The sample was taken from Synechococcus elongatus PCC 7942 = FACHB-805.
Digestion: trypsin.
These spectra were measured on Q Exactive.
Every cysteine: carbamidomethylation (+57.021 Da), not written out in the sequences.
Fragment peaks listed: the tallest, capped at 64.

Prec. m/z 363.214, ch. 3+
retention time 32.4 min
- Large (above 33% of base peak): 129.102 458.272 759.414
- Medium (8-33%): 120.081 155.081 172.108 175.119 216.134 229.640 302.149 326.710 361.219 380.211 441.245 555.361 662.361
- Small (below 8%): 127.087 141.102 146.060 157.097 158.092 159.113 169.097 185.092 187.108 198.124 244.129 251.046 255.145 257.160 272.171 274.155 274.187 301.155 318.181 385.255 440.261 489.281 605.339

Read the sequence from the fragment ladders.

At charge 3+, a precursor m/z of 363.214 gives a neutral mass of 1086.620 Da.

y series, reading in from the C-terminus, initial value water plus a proton (19.018):
y1 175.119: +156.101 = R
y2 274.187: +99.068 = V
y3 361.219: +87.032 = S
y4 458.272: +97.053 = P
y5 605.339: +147.067 = F
y6 662.361: +57.022 = G
y7 759.414: +97.053 = P
Last y ion to whole peptide (MH+): 328.21 = a stretch of undetermined residues

That gives [328.21]PGFPSVR; these steps do not settle the rest.

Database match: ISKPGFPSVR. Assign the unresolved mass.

Gap 328.21 -> ISK (328.211)
The peptide's calculated mass is 1086.619 Da.

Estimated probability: 99%
Peak assignments: immonium F = 120.081, PG-CO internal = 127.087, PG internal = 155.081, PS-CO internal = 157.097, y1-NH3 = 158.092, SV-CO internal = 159.113, SV-H2O internal = 169.097, y3-H2O²⁺ = 172.108, y1 = 175.119, PS internal = 185.092, SV internal = 187.108, SK-H2O internal = 198.124, SK internal = 216.134, y4²⁺ = 229.640, y2-NH3 = 257.160, y2 = 274.187, PGF internal = 302.149, y3 = 361.219, y7²⁺ = 380.211, y4-H2O = 440.261, y4-NH3 = 441.245, y4 = 458.272, y5 = 605.339, y6 = 662.361, y7 = 759.414